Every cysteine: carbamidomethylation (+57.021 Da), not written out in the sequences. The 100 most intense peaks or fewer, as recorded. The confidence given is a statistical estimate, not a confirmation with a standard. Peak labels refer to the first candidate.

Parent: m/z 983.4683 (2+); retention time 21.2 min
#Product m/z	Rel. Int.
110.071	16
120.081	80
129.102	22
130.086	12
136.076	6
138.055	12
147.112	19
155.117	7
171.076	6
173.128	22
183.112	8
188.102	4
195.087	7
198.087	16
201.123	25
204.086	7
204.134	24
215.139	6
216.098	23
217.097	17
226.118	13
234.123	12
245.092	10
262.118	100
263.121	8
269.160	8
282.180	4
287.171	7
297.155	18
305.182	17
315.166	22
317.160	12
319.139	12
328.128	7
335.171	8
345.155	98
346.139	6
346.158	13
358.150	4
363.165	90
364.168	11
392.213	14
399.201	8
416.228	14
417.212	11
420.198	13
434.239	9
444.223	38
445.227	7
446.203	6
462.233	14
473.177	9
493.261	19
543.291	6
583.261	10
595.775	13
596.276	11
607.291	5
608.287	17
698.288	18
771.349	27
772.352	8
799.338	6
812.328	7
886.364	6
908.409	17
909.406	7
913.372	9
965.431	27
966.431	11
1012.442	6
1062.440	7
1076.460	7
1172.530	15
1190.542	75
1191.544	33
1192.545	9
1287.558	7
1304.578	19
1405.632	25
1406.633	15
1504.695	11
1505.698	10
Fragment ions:
ion	m/z
y1 +K	147.11
y2 +G	204.13
y3 +T	305.18
y4 +S	392.21
y5 +T	493.26
y6 +D	608.29
y7 +Y	771.35
y8 +H	908.41
y9 +G	965.43
y11 +PQ	1190.54
y11++	595.78
y12 +N	1304.58
y13 +T	1405.63
y14 +V	1504.70
b2 +FN	262.12
b3 +T	363.17
b4 +V	462.23
y1-H2O	129.10
y1-NH3	130.09
y3-H2O	287.17
y10-NH3	1076.46
y11-H2O	1172.53
y12-NH3	1287.56
b2-NH3	245.09
b3-H2O	345.16
b3-NH3	346.14
b4-H2O	444.22
b5-H2O	543.29
a2	234.12
a3	335.17
a4	434.24
int. TV-CO	173.13
int. TV-H2O	183.11
int. NT-CO	188.10
int. GH	195.09
int. NT-H2O	198.09
int. TV	201.12
int. NT	216.10
int. PQ	226.12
int. NTV-H2O	297.16
int. NTV	315.17
int. GHY	358.15
int. PQGH	420.20
int. GHYD	473.18
int. PQGHY	583.26
int. PQGHYD	698.29
imm. H	110.07
imm. F	120.08
imm. Y	136.08
b2 13C	263.12
b3-H2O 13C	346.16
b3 13C	364.17
b4-H2O 13C	445.23
y11++ 13C	596.28
y7 13C	772.35
y8 13C	909.41
y9 13C	966.43
y11 13C	1191.54
y11 13C2	1192.55
y13 13C	1406.63
y14 13C	1505.70
Proposed peptides:
- FNTVVTNPQGHYDTSTGK (99%)
Modified residues: none
Chemical formula: C85H128N24O30
Precursor error: -0.4 ppm
Bond coverage: 15 of 17
Neutral mass: 1964.922 Da

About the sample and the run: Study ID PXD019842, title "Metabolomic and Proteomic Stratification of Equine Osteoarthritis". Sample: Equus caballus. The sample: material: synovial fluid; extract: ProteoMiner depleted. Digest: trypsin. Spectrometer: Q Exactive.